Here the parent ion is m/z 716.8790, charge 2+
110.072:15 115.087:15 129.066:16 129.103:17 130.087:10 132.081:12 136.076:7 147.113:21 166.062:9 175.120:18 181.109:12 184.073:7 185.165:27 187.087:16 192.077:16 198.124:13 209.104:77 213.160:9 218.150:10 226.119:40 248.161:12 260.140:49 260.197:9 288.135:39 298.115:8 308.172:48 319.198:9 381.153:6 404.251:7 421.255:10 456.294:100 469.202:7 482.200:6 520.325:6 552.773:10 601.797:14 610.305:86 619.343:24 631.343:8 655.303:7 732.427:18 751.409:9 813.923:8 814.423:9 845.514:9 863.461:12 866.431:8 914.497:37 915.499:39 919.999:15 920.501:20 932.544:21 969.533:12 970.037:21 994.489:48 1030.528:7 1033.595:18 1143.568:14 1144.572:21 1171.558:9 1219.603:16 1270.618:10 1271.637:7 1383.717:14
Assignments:
ion	m/z
y1 +K	147.113
y2 +T	248.161
y3 +A	319.198
y7	751.409
y8 +D	866.431
y10 +GA	994.489
y12 +PQ	1219.603
y12++	610.305
b2 +VI	213.160
y1-H2O	129.103
y1-NH3	130.087
y11-H2O++	552.773
y12-NH3++	601.797
a2	185.165
internal PQGAD	469.202
Interpretation: VIPQGADSTMLATK isolated at M+1, 85%
Mods: none; Chemical formula: C61H106N16O21S; Explained intensity: 25%; Bonds covered: 7 of 13; Residues the ladder does not order: V1-I2, P3-Q4, G5-A6, S8-L11
Probable second peptide in the scan: AHVIVMAATNRPNSIDPALR (3+), giving y1 175.120, b2 209.104, b3 308.172, b4 421.255, y4 456.294, b5 520.325

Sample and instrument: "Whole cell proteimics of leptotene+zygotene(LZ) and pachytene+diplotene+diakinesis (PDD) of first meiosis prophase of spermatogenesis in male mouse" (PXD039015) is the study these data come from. The material is from Mus musculus. Protease for the digest: trypsin. Instrument and fragmentation method: Q Exactive Plus, HCD.